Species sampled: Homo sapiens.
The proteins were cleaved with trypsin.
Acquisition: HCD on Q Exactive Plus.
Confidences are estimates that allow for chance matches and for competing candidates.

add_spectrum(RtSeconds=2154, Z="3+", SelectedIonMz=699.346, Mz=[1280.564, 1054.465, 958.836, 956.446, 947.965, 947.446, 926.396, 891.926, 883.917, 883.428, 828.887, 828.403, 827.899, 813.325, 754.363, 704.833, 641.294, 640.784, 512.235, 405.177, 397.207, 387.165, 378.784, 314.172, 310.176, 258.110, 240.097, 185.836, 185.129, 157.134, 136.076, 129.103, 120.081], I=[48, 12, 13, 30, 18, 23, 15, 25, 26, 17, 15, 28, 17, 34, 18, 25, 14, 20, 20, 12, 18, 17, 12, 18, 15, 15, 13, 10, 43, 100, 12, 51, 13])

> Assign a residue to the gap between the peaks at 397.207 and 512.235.
Spacing 115.028 -> asparagine (N) with deamidation, residue mass 115.027.

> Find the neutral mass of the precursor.
(m/z − 1.00728) × 3 = 2095.016 Da.

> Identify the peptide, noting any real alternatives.
#1 ALEQFVKPEQLDGEN(+0.98)SYK - very high, 98%

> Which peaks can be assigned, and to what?
ion	m/z
y2	310.176
y3	397.207
y4	512.235
y7	813.325
y8	926.396
y9	1054.465
y11	1280.564
y11++	640.784
y12++	704.833
y13++	754.363
y14++	827.899
y15++	891.926
y16++	956.446
b2	185.129
b3	314.172
y1-H2O	129.103
y15-NH3++	883.428
y16-H2O++	947.446
a2	157.134
internal EQ-H2O	240.097
internal EQ	258.110
internal EQF-H2O	387.165
internal EQF	405.177
Imm-F	120.081
Imm-Y	136.076
y14++ 13C	828.403

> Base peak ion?
Identity of m/z 157.134: a2 - the first 2 residues (AL), charge 1+, minus CO.

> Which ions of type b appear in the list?
b2 and b3.

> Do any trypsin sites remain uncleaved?
There are none.